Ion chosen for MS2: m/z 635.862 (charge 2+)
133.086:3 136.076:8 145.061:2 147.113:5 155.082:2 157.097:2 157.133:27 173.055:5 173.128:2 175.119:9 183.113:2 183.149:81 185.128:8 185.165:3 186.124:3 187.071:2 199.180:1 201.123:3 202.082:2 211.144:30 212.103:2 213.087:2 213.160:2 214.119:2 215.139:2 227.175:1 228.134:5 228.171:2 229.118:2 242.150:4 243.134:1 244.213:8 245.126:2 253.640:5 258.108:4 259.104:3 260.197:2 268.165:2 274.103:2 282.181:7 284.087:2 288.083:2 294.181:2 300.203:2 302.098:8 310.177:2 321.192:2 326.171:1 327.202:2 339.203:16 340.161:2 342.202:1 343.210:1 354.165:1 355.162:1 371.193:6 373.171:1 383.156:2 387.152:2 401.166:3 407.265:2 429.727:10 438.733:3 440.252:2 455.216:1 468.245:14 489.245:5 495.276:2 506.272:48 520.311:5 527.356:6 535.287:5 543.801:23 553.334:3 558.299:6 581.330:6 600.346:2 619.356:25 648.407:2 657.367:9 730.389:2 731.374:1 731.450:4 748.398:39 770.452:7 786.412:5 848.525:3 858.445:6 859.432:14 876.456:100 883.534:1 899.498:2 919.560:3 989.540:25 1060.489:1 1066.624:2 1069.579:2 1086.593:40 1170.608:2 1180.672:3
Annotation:
y1: 175.119
y4: 506.272
y5: 619.356
y6: 748.398
y7: 876.456
y7++: 438.733
y8: 989.540
y8++: 495.276
y9: 1086.593
y9++: 543.801
y10++: 600.346
b2: 185.128
b3: 282.181
y2-NH3: 245.126
y4-NH3: 489.245
y6-H2O: 730.389
y6-NH3: 731.374
y7-H2O: 858.445
y7-NH3: 859.432
y7-H2O++: 429.727
y9-NH3++: 535.287
a2: 157.133
LP-CO internal: 183.149
LP internal: 211.144
EL-CO internal: 215.139
IQ internal: 242.150
EL internal: 243.134
QE internal: 258.108
PIQ internal: 339.203
IQE internal: 371.193
PIQE internal: 468.245
PIQEL internal: 581.330
Best match: ALPIQELPFSR (firm, 99%)
Modified residues: none; Calculated mass: 1269.7081 Da; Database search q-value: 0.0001; From protein: Uncharacterized protein (EHI_059830, C4M342); Residues: 304-314; Measured neutral mass: 1269.709 Da; Order not shown by the fragments: P8-S10
Likely also present: DGEVLNVNFASIKPLYK, 3+, precursor 636.35. Ions: y1 147.113, b2 173.055, b3 302.098, y2 310.177, b4 401.166, y4 520.311, y5 648.407, y7 848.525, y8 919.560, y9 1066.624, y10 1180.672

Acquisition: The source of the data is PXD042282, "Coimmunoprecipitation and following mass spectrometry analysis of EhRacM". Sample organism: Entamoeba histolytica HM-1:IMSS. Digestion of the proteins employed trypsin. MS/MS acquired on Orbitrap Fusion Lumos.